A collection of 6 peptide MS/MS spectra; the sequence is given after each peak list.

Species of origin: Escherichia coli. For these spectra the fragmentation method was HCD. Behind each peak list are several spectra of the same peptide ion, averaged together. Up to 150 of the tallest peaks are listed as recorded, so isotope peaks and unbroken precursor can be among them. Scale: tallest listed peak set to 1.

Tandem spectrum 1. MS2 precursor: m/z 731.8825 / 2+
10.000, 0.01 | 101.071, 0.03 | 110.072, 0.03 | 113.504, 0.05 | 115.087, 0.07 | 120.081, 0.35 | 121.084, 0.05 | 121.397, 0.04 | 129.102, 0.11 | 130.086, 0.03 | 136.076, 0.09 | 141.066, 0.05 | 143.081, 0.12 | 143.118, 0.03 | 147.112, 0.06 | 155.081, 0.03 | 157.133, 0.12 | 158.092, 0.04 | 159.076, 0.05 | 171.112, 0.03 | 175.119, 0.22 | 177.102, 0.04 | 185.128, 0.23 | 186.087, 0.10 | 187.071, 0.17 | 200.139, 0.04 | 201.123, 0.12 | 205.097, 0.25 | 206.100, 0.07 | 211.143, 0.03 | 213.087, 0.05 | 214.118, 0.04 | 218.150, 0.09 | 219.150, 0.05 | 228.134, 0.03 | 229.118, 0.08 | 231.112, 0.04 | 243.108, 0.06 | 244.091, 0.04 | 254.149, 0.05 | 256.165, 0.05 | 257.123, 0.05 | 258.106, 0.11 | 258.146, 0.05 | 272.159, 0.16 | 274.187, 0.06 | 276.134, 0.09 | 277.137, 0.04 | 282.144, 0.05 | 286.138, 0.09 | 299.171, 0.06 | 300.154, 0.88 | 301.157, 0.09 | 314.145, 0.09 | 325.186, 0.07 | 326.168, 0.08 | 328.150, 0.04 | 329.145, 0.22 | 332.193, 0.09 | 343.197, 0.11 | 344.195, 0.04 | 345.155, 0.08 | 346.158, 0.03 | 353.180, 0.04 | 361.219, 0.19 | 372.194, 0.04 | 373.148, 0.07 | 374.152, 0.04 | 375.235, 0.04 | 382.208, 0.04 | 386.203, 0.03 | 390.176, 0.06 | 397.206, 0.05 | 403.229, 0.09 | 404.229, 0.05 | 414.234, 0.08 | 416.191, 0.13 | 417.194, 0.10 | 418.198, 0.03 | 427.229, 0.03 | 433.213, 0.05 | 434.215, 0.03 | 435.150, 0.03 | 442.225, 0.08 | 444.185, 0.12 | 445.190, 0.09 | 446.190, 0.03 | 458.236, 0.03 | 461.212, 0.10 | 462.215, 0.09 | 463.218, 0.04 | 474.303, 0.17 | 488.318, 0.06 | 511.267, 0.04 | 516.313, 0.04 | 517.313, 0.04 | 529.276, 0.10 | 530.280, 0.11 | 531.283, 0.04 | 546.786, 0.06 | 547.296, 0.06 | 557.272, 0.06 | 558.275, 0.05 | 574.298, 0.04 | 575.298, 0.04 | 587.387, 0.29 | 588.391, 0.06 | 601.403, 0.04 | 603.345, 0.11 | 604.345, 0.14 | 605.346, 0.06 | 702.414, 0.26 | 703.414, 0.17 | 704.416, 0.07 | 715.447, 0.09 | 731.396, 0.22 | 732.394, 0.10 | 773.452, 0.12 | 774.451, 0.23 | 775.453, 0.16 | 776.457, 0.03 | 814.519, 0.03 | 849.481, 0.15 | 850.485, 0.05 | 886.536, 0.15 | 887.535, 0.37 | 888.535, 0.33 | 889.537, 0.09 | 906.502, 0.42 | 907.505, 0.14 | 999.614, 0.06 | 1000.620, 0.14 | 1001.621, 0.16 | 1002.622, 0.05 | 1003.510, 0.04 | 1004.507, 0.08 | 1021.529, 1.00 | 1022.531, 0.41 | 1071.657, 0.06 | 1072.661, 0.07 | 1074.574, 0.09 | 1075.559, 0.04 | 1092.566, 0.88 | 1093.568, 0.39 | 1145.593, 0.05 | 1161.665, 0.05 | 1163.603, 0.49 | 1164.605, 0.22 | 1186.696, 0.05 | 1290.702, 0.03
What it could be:
1) LGEAAVEEFLAWK, highly likely, 90%
Chemical formula: C69H103N15O20 | Calculated mass: 1461.7504 Da | Matched intensity: 37%
Assignments: 1021.529 [y8] | 1092.566 [y9] | 300.154 [b3] | 1163.603 [y10] | 1022.531 [y8 iso1] | 1093.568 [y9 iso1] | 120.081 [imm(F)] | 1164.605 [y10 iso1] | 329.145 [internal GEAA] | 272.159 [a3] | 258.106 [internal GEA] | 129.102 [y1-H2O] | 332.193 [internal FLA] | 301.157 [b3 iso1] | 442.225 [b5] | 414.234 [a5] | 1004.507 [y8-NH3] | 547.296 [y9^2 iso1] | 147.112 [y1] | 546.786 [y9^2] | 397.206 [y6^2] | 121.084 [imm(F) iso1] | 282.144 [b3-H2O] | 1145.593 [y10-H2O] | 1003.510 [y8-H2O] | 353.180 [b4-H2O] | 511.267 [y8^2] | 130.086 [y1-NH3] | 171.112 [b2] | 143.118 [a2]

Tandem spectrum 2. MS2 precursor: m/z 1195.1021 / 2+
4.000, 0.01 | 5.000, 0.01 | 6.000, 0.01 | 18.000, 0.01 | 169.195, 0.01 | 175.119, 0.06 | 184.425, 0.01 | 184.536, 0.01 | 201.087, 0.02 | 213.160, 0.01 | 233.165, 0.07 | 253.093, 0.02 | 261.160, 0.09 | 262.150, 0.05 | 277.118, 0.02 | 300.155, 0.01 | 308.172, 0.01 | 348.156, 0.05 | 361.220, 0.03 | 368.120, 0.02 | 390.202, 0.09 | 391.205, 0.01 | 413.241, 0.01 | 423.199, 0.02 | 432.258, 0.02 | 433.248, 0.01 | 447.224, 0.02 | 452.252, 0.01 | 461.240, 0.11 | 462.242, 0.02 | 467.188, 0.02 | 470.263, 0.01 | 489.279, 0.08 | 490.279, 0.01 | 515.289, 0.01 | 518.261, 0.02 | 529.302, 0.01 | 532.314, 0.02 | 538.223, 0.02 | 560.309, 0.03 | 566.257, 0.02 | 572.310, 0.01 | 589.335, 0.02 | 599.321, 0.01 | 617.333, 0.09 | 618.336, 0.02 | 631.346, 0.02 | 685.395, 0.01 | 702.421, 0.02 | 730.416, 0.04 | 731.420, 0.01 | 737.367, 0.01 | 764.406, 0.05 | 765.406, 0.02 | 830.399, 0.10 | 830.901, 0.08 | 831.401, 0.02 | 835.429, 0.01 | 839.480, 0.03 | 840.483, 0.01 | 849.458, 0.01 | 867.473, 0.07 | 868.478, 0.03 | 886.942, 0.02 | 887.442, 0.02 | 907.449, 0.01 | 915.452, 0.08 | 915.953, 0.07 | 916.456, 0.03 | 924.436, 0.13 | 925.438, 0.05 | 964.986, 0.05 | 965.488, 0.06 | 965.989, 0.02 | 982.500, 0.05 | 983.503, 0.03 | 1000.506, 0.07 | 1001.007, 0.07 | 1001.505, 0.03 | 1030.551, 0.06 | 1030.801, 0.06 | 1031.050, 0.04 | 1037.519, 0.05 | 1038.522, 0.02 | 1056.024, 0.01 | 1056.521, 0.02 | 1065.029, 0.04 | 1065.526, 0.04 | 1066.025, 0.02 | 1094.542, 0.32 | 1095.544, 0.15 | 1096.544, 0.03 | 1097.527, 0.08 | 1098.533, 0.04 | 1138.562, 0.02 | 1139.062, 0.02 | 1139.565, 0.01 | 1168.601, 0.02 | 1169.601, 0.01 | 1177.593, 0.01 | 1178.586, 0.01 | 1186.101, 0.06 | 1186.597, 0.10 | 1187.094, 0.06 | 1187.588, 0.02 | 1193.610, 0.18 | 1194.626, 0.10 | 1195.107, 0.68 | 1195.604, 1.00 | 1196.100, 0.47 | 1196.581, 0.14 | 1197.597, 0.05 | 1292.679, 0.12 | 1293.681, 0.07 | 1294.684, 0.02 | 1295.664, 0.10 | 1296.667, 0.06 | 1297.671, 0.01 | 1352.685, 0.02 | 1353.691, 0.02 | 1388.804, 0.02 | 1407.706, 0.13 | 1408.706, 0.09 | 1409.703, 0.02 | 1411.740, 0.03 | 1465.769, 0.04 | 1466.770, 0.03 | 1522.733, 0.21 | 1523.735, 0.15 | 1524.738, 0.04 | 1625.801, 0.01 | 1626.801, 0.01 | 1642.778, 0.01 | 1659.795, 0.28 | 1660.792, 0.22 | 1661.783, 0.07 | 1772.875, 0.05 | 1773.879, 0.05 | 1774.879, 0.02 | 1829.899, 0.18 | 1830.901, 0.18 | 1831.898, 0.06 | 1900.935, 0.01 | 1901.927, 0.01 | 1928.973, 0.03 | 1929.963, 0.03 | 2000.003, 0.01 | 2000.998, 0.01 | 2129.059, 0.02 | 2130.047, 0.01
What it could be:
1) LFEAVGLHDDVVGLC[+57.0215]FQGAVSR, almost certain, 99%
Chemical formula: C106H165N29O32S | Calculated mass: 2388.1896 Da | Matched intensity: 89%
Assignments: 1195.604 [prec^2 iso1] | 1195.107 [prec^2] | 1196.100 [prec^2 iso2] | 1094.542 [y10] | 1659.795 [y15] | 1660.792 [y15 iso1] | 1522.733 [y14] | 1829.899 [y17] | 1830.901 [y17 iso1] | 1523.735 [y14 iso1] | 1095.544 [y10 iso1] | 924.436 [y8] | 1407.706 [y13] | 1292.679 [y12] | 461.240 [b4] | 1186.597 [prec-NH3^2] | 1295.664 [b12] | 830.399 [y15^2] | 617.333 [b6] | 261.160 [b2] | 390.202 [b3] | 1408.706 [y13 iso1] | 1097.527 [b10] | 915.452 [y17^2] | 489.279 [y5] | 830.901 [y15^2 iso1] | 915.953 [y17^2 iso1] | 867.473 [b8] | 1293.681 [y12 iso1] | 1661.783 [y15 iso2] | 1001.007 [y19^2 iso1] | 1000.506 [y19^2] | 233.165 [a2] | 1296.667 [b12 iso1] | 1186.101 [prec-H2O^2] | 175.119 [y1] | 1187.094 [prec-NH3^2 iso1] | 1831.898 [y17 iso2] | 965.488 [y18^2 iso1] | 982.500 [b9] | 964.986 [y18^2] | 764.406 [y7] | 262.150 [y2] | 1772.875 [b16] | 925.438 [y8 iso1] | 348.156 [internal FEA] | 1037.519 [y9] | 1773.879 [b16 iso1] | 1065.526 [y20^2 iso1] | 1524.738 [y14 iso2] | 1465.769 [b14] | 1098.533 [b10 iso1] | 1065.029 [y20^2] | 730.416 [b7] | 1096.544 [y10 iso2] | 1928.973 [y18] | 839.480 [a8] | 1466.770 [b14 iso1] | 1929.963 [y18 iso1] | 1001.505 [y19^2 iso2] | 361.220 [y3] | 916.456 [y17^2 iso2] | 868.478 [b8 iso1] | 983.503 [b9 iso1] | 560.309 [b5] | 1352.685 [b13] | 1409.703 [y13 iso2] | 831.401 [y15^2 iso2] | 447.224 [internal FEAV] | 1139.062 [y21^2 iso1] | 618.336 [b6 iso1] | 277.118 [internal FE] | 532.314 [a5] | 1038.522 [y9 iso1] | 1187.588 [prec-NH3^2 iso2] | 589.335 [a6] | 1138.562 [y21^2] | 462.242 [b4 iso1] | 886.942 [b16^2] | 467.188 [internal HDDV] | 965.989 [y18^2 iso2] | 887.442 [b16^2 iso1] | 702.421 [a7] | 253.093 [internal HD] | 1066.025 [y20^2 iso2] | 1056.521 [b20-NH3^2 iso1] | 368.120 [internal HDD] | 1353.691 [b13 iso1] | 432.258 [y4] | 2129.059 [y20] | 1294.684 [y12 iso2] | 765.406 [y7 iso1] | 201.087 [internal EA] | 1774.879 [b16 iso2] | 423.199 [internal GLHD] | 1901.927 [b17 iso1] | 1900.935 [b17] | 1056.024 [b20-NH3^2] | 1625.801 [b15] | 300.155 [internal EAV] | 1297.671 [b12 iso2] | 308.172 [internal GLH] | 490.279 [y5 iso1] | 1626.801 [b15 iso1] | 1642.778 [y15-NH3] | 1139.565 [y21^2 iso2] | 391.205 [b3 iso1] | 2000.998 [y19 iso1] | 731.420 [b7 iso1] | 840.483 [a8 iso1] | 2000.003 [y19] | 599.321 [b6-H2O] | 2130.047 [y20 iso1] | 433.248 [a4] | 849.458 [b8-H2O]

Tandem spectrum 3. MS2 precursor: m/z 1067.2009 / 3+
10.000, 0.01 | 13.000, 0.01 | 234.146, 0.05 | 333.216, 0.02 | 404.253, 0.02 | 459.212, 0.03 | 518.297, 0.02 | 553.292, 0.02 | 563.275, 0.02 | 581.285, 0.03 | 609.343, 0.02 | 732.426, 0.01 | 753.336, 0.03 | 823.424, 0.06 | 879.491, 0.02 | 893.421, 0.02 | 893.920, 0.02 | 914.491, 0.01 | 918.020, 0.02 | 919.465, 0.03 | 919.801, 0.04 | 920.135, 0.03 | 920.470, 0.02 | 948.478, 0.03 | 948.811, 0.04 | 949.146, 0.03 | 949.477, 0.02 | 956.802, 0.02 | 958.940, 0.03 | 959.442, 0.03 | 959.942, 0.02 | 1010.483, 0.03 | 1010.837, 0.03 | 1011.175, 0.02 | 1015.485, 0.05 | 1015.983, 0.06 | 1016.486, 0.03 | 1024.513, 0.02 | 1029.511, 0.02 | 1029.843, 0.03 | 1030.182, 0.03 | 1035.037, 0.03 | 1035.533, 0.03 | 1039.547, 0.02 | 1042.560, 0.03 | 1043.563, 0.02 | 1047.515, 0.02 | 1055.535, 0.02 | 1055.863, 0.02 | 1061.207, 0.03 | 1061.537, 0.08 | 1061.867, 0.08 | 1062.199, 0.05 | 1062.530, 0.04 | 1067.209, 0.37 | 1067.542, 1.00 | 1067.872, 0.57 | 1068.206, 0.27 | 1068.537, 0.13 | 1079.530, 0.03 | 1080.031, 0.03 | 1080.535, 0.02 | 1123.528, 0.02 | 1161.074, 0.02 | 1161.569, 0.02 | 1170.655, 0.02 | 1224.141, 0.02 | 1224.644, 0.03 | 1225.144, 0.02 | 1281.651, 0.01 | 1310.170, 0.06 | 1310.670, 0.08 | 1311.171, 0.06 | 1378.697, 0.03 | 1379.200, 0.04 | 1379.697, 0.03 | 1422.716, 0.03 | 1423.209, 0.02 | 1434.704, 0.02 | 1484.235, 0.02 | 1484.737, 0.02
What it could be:
1) LGWSHGDQEIFTREEMIKYFTLNAVSK, almost certain, 99%
Chemical formula: C145H219N37O43S | Calculated mass: 3198.5808 Da | Matched intensity: 83%
Assignments: 1067.542 [prec^3 iso1] | 1067.872 [prec^3 iso2] | 1067.209 [prec^3] | 1068.206 [prec^3 iso3] | 1310.670 [y22^2 iso1] | 1061.867 [prec-NH3^3 iso1] | 1061.537 [prec-NH3^3] | 1310.170 [y22^2] | 1311.171 [y22^2 iso2] | 1015.983 [b17^2 iso1] | 1015.485 [b17^2] | 1062.199 [prec-NH3^3 iso2] | 234.146 [y2] | 1379.200 [y23^2 iso1] | 948.811 [y24^3 iso1] | 1062.530 [prec-NH3^3 iso3] | 1061.207 [prec-H2O^3] | 1042.560 [y9] | 958.940 [b16^2] | 959.442 [b16^2 iso1] | 1079.530 [b18^2] | 1378.697 [y23^2] | 1016.486 [b17^2 iso2] | 1080.031 [b18^2 iso1] | 1379.697 [y23^2 iso2] | 949.146 [y24^3 iso2] | 948.478 [y24^3] | 1224.644 [y20^2 iso1] | 1029.843 [y26^3 iso1] | 753.336 [b7] | 581.285 [b5] | 1030.182 [y26^3 iso2] | 893.421 [b15^2] | 553.292 [a5] | 1029.511 [y26^3] | 1224.141 [y20^2] | 1170.655 [y10] | 1043.563 [y9 iso1] | 1161.569 [b19^2 iso1] | 1225.144 [y20^2 iso2] | 893.920 [b15^2 iso1] | 1080.535 [b18^2 iso2] | 879.491 [y8] | 333.216 [y3] | 949.477 [y24^3 iso3] | 518.297 [y5] | 1123.528 [b10] | 404.253 [y4] | 959.942 [b16^2 iso2] | 1161.074 [b19^2] | 563.275 [b5-H2O] | 732.426 [y7] | 1281.651 [y21^2]

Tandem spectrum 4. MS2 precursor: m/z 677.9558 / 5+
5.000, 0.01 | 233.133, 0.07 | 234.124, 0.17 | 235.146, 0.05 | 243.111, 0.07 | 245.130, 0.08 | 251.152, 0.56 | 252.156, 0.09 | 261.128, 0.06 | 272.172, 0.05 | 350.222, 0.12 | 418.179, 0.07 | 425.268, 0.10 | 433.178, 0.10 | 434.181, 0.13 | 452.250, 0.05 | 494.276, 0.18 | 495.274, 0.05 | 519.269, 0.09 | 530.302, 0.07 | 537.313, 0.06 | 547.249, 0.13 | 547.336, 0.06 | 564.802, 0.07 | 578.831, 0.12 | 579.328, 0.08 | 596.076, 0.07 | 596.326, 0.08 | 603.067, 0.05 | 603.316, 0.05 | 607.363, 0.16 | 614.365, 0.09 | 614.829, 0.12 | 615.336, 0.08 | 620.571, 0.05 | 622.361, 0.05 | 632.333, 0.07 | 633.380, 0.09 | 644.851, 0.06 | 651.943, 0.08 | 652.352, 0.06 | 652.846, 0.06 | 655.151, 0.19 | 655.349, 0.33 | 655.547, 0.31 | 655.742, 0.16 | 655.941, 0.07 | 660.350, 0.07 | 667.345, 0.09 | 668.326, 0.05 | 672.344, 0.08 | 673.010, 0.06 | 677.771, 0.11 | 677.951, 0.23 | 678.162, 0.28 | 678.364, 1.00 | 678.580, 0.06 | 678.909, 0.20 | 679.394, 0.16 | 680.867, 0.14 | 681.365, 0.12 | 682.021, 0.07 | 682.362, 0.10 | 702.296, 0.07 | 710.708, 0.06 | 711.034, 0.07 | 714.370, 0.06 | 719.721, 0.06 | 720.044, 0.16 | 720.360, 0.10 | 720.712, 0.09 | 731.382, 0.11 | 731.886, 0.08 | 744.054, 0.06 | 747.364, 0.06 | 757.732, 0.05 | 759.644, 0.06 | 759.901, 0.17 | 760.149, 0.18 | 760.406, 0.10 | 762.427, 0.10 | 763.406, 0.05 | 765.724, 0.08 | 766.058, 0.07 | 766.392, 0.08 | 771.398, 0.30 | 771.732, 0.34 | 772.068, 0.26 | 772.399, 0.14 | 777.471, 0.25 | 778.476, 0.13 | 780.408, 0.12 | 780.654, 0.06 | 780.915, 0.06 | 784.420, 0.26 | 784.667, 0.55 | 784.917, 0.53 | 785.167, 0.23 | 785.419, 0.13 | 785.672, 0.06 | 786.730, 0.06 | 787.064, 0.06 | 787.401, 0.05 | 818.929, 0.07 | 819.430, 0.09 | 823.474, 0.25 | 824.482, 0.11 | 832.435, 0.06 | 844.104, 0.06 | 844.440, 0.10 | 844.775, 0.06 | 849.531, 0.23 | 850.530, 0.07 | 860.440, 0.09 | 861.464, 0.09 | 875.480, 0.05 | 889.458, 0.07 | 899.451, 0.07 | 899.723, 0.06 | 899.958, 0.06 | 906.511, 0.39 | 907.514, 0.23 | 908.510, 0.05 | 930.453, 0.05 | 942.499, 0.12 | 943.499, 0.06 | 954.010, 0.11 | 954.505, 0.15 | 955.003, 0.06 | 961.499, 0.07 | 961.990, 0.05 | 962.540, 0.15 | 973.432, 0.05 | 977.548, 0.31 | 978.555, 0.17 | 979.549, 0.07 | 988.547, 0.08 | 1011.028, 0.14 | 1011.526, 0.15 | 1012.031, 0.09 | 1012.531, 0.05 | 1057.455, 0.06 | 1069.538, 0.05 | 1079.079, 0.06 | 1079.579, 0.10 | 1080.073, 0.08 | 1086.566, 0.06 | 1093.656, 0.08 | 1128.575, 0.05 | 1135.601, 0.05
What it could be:
1) LHVLLRPEDLRVEEIN[+0.9840]DDNHAEGLIGYVR, highly likely, 85%
2) LHVLLRPEDLRVEEINDDN[+0.9840]HAEGLIGYVR, less likely, 5%
The doubt is over which residue is modified.
Chemical formula: C148H237N43O48 | Calculated mass: 3384.7426 Da | Matched intensity: 32%
Assignments, taking the likeliest candidate: 678.364 [prec^5 iso2] | 251.152 [b2] | 906.511 [y8] | 655.349 [y28^5] | 655.547 [y28^5 iso1] | 977.548 [y9] | 678.162 [prec^5 iso1] | 777.471 [y7] | 907.514 [y8 iso1] | 677.951 [prec^5] | 494.276 [y4] | 978.555 [y9 iso1] | 720.044 [b18^3] | 607.363 [y5] | 655.742 [y28^5 iso2] | 778.476 [y7 iso1] | 614.829 [y11^2] | 350.222 [b3] | 252.156 [b2 iso1] | 615.336 [y11^2 iso1] | 672.344 [y12^2] | 655.941 [y28^5 iso3] | 889.458 [b23^3] | 979.549 [y9 iso2] | 537.313 [b9^2] | 495.274 [y4 iso1] | 908.510 [y8 iso2]

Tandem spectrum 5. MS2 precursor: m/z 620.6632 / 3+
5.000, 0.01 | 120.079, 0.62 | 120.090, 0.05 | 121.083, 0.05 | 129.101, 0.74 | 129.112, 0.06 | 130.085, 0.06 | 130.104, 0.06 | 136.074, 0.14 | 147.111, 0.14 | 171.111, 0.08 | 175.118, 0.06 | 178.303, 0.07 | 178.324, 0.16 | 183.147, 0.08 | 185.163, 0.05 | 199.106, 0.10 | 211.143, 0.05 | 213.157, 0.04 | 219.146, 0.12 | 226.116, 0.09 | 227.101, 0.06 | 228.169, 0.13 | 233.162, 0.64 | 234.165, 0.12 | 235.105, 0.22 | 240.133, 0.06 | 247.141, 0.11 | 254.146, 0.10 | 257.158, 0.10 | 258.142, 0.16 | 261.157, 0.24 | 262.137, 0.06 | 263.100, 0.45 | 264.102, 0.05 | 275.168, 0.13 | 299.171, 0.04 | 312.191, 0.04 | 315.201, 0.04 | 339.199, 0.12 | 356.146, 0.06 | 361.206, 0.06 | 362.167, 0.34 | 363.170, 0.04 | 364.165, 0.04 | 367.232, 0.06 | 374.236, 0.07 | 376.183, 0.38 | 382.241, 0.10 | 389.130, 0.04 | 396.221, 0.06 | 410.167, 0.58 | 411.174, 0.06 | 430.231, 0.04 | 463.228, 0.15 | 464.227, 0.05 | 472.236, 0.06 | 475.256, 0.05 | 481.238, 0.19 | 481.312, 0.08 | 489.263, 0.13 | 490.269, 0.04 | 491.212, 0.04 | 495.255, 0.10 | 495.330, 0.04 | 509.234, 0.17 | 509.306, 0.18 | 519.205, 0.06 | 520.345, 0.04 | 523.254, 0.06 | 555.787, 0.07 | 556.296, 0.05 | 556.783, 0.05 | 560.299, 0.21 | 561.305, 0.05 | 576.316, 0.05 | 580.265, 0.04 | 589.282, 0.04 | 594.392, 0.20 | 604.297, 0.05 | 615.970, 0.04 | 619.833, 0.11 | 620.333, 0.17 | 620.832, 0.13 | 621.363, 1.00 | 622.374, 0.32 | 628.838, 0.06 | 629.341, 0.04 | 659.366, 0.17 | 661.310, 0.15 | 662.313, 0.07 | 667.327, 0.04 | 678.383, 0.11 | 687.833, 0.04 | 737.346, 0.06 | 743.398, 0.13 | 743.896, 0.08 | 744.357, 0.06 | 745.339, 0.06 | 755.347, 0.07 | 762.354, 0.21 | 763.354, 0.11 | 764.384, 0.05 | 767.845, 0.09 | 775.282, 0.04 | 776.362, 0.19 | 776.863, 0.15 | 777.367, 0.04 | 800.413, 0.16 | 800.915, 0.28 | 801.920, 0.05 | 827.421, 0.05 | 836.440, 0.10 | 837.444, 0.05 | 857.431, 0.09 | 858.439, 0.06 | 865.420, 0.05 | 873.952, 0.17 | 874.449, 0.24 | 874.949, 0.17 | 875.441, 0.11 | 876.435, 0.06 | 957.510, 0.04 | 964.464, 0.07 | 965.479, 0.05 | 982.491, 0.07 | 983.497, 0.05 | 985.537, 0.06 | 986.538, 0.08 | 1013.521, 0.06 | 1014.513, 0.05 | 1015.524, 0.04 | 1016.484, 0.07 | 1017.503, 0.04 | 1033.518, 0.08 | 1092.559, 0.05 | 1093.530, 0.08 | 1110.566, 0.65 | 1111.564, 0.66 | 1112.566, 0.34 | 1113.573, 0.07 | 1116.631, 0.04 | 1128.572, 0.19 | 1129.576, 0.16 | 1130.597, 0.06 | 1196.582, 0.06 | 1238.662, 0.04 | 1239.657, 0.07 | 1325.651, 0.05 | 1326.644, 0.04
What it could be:
1) LFDLDGTLVDSLPAVER, almost certain, 99%
Chemical formula: C83H134N20O28 | Calculated mass: 1858.9676 Da | Matched intensity: 25%
Assignments: 233.162 [a2] | 120.079 [imm(F)] | 376.183 [b3] | 800.915 [y15^2 iso1] | 874.449 [y16^2 iso1] | 261.157 [b2] | 762.354 [b7] | 874.949 [y16^2 iso2] | 873.952 [y16^2] | 800.413 [y15^2] | 661.310 [b6] | 489.263 [b4] | 234.165 [a2 iso1] | 875.441 [y16^2 iso3] | 763.354 [b7 iso1] | 857.431 [b8-H2O] | 1239.657 [y12-NH3] | 662.313 [b6 iso1] | 129.112 [imm(R)] | 628.838 [y12^2] | 175.118 [y1] | 985.537 [y9] | 858.439 [b8-H2O iso1] | 744.357 [b7-H2O] | 604.297 [b5] | 865.420 [y16-NH3^2] | 121.083 [imm(F) iso1] | 1238.662 [y12-H2O] | 491.212 [internal FDLD] | 490.269 [b4 iso1] | 629.341 [y12^2 iso1]

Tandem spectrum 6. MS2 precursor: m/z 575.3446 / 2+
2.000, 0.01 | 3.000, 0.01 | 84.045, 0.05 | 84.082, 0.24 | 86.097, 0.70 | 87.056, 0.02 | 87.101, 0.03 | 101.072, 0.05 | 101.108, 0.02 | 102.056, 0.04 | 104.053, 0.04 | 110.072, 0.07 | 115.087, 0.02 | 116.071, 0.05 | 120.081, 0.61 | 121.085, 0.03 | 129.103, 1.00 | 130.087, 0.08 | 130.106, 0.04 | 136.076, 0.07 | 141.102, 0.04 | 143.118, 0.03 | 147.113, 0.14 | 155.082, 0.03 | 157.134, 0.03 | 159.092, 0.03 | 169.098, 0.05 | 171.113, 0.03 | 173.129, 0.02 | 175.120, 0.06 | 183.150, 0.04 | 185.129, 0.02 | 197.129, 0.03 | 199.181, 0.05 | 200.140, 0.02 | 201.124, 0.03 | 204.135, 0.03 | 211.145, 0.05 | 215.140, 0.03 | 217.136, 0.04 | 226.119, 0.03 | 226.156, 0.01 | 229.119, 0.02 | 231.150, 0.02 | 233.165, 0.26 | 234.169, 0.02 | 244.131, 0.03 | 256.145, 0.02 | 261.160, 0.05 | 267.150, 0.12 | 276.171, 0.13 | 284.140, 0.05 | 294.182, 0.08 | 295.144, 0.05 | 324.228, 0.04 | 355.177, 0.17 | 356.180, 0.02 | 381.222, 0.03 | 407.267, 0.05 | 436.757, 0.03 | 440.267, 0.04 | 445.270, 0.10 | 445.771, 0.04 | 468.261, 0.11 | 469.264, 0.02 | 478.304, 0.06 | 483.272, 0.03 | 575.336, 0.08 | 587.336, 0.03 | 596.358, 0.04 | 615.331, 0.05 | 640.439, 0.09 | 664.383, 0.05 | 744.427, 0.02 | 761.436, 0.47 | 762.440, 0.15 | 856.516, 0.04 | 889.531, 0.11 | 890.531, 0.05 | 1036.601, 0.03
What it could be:
1) LFKPWALFK, almost certain, 99%
Chemical formula: C61H88N12O10 | Calculated mass: 1148.6746 Da | Matched intensity: 77%
Assignments: 129.103 [y1-H2O] | 86.097 [imm(L/I)] | 120.081 [imm(F)] | 761.436 [y6] | 233.165 [a2] | 84.082 [imm(K-NH3)] | 355.177 [internal PWA] | 762.440 [y6 iso1] | 147.113 [y1] | 276.171 [y2-H2O] | 468.261 [internal PWAL] | 889.531 [y7] | 445.270 [y7^2] | 294.182 [y2] | 130.087 [y1-NH3] | 478.304 [y4] | 261.160 [b2] | 284.140 [internal PW] | 615.331 [internal PWALF] | 407.267 [y3] | 890.531 [y7 iso1] | 664.383 [y5] | 130.106 [y1-H2O iso1] | 445.771 [y7^2 iso1] | 856.516 [b7] | 157.134 [internal AL-CO] | 87.101 [imm(L/I) iso1] | 121.085 [imm(F) iso1] | 159.092 [imm(W)] | 381.222 [y6^2] | 436.757 [y7-NH3^2] | 483.272 [internal KPWA] | 1036.601 [y8] | 234.169 [a2 iso1] | 256.145 [internal PW-CO] | 356.180 [internal PWA iso1] | 469.264 [internal PWAL iso1] | 185.129 [internal AL] | 101.108 [imm(K)] | 226.156 [internal KP]